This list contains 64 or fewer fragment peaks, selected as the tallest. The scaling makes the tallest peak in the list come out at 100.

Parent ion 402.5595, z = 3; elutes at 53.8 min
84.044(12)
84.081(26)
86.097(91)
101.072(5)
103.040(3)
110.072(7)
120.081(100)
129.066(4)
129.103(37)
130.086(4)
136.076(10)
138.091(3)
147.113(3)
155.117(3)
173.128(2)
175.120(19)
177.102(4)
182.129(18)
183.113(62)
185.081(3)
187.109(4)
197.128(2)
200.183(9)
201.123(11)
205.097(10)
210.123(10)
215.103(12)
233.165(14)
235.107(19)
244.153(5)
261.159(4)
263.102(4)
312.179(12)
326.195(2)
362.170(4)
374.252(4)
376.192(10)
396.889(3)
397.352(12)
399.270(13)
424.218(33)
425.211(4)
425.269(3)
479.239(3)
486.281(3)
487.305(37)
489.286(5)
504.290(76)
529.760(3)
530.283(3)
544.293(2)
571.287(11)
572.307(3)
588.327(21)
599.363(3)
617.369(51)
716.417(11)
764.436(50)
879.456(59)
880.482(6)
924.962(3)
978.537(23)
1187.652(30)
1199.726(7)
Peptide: QVVDFLSRNK
Posterior probability: 99%
Alternative assignments: none found
Formula: C53H88N16O16; Theoretical neutral mass: 1204.6564 Da; Matched intensity: 71%; Bond coverage: 7 of 9; Protein match: NIF3-like protein 1 (NIF3L1, Q9GZT8)
Ions assigned:
| m/z | ion |
|---|---|
| 147.113 | y1 |
| 261.159 | y2 |
| 504.290 | y4 |
| 617.369 | y5 |
| 764.436 | y6 |
| 879.456 | y7 |
| 978.537 | y8 |
| 530.283 | b9^2+ |
| 129.103 | y1-H2O |
| 130.086 | y1-NH3 |
| 486.281 | y4-H2O |
| 599.363 | y5-H2O |
| 210.123 | b2-H2O |
| 424.218 | b4-H2O |
| 425.211 | b4-NH3 |
| 571.287 | b5-H2O |
| 101.072 | a1 |
| 396.889 | parent-NH3^3+ |
| 173.128 | internal-LS-CO |
| 183.113 | internal-LS-H2O |
| 187.109 | internal-VD-CO |
| 201.123 | internal-LS |
| 215.103 | internal-VD |
| 235.107 | internal-DF-CO |
| 263.102 | internal-DF |
| 362.170 | internal-VDF |
| 84.044 | immonium Q-NH3 |
| 84.081 | immonium K-NH3 |
| 86.097 | immonium L/I |
| 120.081 | immonium F |

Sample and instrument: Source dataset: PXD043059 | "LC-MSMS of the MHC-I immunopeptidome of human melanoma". organism=Homo sapiens. Tissue or cell lysis in CHAPS buffer, MHC I immunoprecipitation with W6/32 antibody beads, acid elution, C18 stage-tip peptide isolation; nanoLC-MS/MS on Orbitrap (Q Exactive HF / HF-X), positive mode, data-dependent acquisition. Conditions of this sample: extract: MHC class I immunoprecipitated peptides. No protease step here; the peptides were measured undigested.